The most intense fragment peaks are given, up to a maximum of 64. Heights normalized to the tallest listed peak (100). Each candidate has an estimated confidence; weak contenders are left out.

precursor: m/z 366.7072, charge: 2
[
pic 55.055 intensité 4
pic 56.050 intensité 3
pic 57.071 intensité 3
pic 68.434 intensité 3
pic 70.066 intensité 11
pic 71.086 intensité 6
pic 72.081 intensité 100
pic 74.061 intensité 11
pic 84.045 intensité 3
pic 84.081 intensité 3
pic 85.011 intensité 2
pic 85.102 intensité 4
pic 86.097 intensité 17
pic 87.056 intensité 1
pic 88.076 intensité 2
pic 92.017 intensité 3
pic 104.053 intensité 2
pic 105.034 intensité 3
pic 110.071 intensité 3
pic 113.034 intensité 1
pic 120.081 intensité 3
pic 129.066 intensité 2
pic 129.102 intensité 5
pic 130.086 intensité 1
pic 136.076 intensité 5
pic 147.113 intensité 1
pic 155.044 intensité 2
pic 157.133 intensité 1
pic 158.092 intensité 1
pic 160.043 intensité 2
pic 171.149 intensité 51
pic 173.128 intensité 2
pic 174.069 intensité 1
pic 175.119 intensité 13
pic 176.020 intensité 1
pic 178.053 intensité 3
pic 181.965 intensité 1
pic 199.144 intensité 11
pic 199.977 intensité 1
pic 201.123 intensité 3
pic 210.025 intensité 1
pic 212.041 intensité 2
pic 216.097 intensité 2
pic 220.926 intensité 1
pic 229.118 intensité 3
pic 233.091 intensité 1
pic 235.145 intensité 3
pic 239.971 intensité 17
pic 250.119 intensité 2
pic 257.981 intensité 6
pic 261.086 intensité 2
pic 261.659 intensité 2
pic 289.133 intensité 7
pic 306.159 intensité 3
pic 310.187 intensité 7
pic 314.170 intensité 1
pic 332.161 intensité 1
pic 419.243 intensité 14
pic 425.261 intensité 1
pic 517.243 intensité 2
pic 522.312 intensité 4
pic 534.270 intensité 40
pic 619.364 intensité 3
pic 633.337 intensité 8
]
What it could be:
1. VVIGC[+57.0215]GK | 0.90
Chemical formula: C31H57N9O9S
Matched intensity: 55%
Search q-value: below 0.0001
Order taken from the database: I3-G6
What each peak is: Imm-V = 72.081; Imm-K-NH3 = 84.081; Imm-L/I = 86.097; y1-H2O = 129.102; y1-NH3 = 130.086; y1 = 147.113; a2 = 171.149; b2 = 199.144; y5-NH3 = 517.243; y5 = 534.270; y6 = 633.337

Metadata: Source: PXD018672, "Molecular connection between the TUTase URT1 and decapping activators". Species: Arabidopsis thaliana. Protease used: trypsin.